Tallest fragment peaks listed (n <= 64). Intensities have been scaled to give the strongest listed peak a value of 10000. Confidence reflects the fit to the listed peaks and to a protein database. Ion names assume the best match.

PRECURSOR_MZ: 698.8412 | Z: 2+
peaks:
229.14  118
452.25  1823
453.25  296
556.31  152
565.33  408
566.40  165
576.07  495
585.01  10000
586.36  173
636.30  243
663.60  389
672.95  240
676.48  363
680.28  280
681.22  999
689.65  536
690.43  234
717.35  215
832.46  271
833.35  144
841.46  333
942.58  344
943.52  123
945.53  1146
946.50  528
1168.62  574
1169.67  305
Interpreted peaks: 229.14 -> b2+, 452.25 -> y4+, 453.25 -> y4+ 13C, 556.31 -> b5+, 565.33 -> y5+, 566.40 -> y5+ 13C, 585.01 -> y10++, 676.48 -> y6-H2O+, 832.46 -> b7+, 833.35 -> b7+ 13C, 841.46 -> y7+, 942.58 -> y8+, 943.52 -> y8+ 13C, 945.53 -> b8+, 946.50 -> b8+ 13C, 1168.62 -> y10+, 1169.67 -> y10+ 13C
Proposed peptide: VEPETFEIPQAH - 90%
Molecular formula: C63H93N15O21
Precursor error: +0.6 ppm
Matched intensity: 82%
Bond coverage: 5 of 11
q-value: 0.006
Organism: Saccharomyces cerevisiae
Order taken from the database: V1-E2, P3-E4, F6-E7, P9-H12

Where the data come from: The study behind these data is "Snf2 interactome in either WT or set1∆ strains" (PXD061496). Origin (species): Saccharomyces cerevisiae. Cleaved with trypsin. Measured on Orbitrap Fusion. Fragment masses are of low resolution, good to about 0.5 m/z.